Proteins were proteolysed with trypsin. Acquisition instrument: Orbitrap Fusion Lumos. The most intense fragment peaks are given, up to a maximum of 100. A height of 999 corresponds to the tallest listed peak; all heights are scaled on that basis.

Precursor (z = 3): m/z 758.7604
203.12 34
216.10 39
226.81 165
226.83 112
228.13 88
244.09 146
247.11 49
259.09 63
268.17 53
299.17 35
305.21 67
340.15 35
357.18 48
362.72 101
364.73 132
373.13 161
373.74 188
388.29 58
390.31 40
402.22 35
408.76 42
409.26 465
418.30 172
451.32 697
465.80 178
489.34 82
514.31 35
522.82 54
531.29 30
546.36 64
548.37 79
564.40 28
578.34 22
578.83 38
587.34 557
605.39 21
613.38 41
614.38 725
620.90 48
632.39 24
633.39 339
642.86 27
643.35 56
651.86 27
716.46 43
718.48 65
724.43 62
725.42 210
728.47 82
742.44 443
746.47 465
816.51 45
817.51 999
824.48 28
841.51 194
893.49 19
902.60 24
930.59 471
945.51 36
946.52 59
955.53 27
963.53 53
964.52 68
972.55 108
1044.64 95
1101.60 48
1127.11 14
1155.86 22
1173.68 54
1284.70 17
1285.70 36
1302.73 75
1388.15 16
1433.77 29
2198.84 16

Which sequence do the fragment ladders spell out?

The precursor sits at m/z 758.7604 with charge 3+, so the neutral mass is 2273.259 Da.

y fragments, read from the C-terminus, starting with one water and one proton (19.018):
y1 451.32: +432.30 = K(+304.21)
y2 614.38: +163.06 = Y
y3 742.44: +128.06 = Q
y4 841.51: +99.07 = V
y5 972.55: +131.04 = M
y6 1101.60: +129.05 = E
End of the y ladder to MH+: 1172.67 = an unassigned stretch

Take a proton (1.007) as the start and read the b series from the N-terminus:
b1 418.30: +417.29 = L/I with the terminal +304.21
b2 489.34: +71.04 = A
b3 546.36: +57.02 = G
b4 633.39: +87.03 = S
b5 746.47: +113.08 = L/I
b6 817.51: +71.04 = A
b7 930.59: +113.08 = L/I
b8 1044.64: +114.05 = N
b9 1173.68: +129.04 = E
b10 1302.73: +129.05 = E
b11 1433.77: +131.04 = M

matched_peptide = (tmtpro)-IAGSLALNEEMVQYK(tmtpro); calculated_mass = 2273.259 Da. The masses do not tell L from I, so that choice is not read from the ladders.

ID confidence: 0.99
Fragment annotation: 216.10 is internal AGS, 228.13 is internal LN, 244.09 is internal NE, 259.09 is internal EE, 299.17 is internal ALN, 305.21 is whole tag, 357.18 is internal LNE, 373.13 is internal NEE, 390.31 is a(1), 418.30 is b(1), 451.32 is y(1), 489.34 is b(2), 546.36 is b(3), 605.39 is a(4), 614.38 is y(2), 633.39 is b(4), 718.48 is a(5), 724.43 is y(3)-18, 725.42 is y(3)-17, 728.47 is b(5)-18, 742.44 is y(3), 746.47 is b(5), 817.51 is b(6), 824.48 is y(4)-17, 841.51 is y(4), 902.60 is a(7), 930.59 is b(7), 955.53 is y(5)-17, 972.55 is y(5), 1044.64 is b(8), 1101.60 is y(6), 1173.68 is b(9), 1285.70 is b(10)-17, 1302.73 is b(10), 1433.77 is b(11)